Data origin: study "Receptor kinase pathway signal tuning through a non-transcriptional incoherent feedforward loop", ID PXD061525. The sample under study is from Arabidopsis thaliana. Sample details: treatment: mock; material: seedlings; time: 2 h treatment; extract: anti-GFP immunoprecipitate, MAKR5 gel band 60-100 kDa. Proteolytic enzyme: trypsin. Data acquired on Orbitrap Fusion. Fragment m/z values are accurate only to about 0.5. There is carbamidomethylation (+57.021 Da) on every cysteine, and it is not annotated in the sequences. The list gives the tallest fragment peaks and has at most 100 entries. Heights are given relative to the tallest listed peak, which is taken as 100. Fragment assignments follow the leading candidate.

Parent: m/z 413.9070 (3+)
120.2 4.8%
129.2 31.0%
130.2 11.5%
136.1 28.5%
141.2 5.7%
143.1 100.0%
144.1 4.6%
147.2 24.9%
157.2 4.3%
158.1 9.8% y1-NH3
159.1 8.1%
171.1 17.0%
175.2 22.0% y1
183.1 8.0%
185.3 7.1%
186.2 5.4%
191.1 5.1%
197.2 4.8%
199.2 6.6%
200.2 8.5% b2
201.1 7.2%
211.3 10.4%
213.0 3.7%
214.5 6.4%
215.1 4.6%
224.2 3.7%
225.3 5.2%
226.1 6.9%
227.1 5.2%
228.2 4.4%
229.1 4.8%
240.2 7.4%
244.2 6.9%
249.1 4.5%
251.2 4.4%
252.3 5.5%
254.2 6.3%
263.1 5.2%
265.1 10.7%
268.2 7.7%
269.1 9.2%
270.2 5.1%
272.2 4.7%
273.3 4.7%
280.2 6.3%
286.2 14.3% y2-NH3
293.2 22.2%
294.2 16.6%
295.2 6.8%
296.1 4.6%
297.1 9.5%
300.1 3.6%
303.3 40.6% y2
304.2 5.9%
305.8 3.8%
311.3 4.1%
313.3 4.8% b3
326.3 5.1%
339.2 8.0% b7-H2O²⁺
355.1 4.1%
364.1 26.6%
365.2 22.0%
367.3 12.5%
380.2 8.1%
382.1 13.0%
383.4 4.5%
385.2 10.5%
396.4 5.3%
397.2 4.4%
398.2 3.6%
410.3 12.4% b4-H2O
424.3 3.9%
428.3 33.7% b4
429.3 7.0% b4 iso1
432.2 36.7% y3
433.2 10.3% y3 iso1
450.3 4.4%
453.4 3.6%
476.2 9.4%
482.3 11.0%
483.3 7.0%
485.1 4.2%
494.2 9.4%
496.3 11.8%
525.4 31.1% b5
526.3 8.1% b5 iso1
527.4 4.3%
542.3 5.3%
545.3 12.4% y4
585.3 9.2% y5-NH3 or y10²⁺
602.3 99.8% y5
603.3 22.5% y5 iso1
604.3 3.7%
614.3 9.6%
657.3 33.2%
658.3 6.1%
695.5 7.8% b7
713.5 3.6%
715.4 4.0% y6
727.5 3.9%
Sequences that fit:
  AKLDPLGLEQR 0.99
Modified residues: none | Elemental formula: C54H94N16O17 | Backbone bonds with an ion: 9 of 10 | Measured neutral mass: 1238.699 Da | Order taken from the database: A1-K2